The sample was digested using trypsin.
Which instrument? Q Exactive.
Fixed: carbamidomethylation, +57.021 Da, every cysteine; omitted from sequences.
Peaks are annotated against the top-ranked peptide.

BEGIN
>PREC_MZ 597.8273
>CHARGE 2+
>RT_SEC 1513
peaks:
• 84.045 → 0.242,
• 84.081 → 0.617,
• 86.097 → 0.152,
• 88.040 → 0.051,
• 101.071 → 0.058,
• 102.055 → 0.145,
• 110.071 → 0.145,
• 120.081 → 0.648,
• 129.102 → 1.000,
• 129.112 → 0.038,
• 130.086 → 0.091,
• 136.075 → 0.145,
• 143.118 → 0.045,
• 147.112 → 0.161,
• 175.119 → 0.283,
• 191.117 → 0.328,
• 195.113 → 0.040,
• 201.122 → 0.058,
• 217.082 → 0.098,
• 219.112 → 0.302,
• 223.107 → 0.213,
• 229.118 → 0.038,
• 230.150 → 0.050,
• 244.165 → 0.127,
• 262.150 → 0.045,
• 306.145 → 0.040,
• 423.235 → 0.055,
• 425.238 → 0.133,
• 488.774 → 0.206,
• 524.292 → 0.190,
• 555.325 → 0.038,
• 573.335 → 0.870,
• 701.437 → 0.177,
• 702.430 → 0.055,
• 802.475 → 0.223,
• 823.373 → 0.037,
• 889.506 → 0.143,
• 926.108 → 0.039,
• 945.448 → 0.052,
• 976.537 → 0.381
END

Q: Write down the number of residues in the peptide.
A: 11 amino acid residues.

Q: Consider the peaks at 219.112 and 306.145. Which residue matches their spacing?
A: The gap is 87.033, which matches serine (S), residue mass 87.032.

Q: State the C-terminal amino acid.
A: It is arginine (R).

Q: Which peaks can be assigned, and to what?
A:
84.081	immonium K-NH3
86.097	immonium L/I
120.081	immonium F
129.112	immonium R
175.119	y1+
191.117	a2+
201.122	int(LS)
219.112	b2+
230.150	int(TK)
262.150	y2+
306.145	b3+
488.774	y9++
524.292	y10++
555.325	y5-H2O+
573.335	y5+
701.437	y6+
802.475	y7+
889.506	y8+
976.537	y9+

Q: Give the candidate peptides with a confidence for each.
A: FASSTKPTLSR (confidence 99%)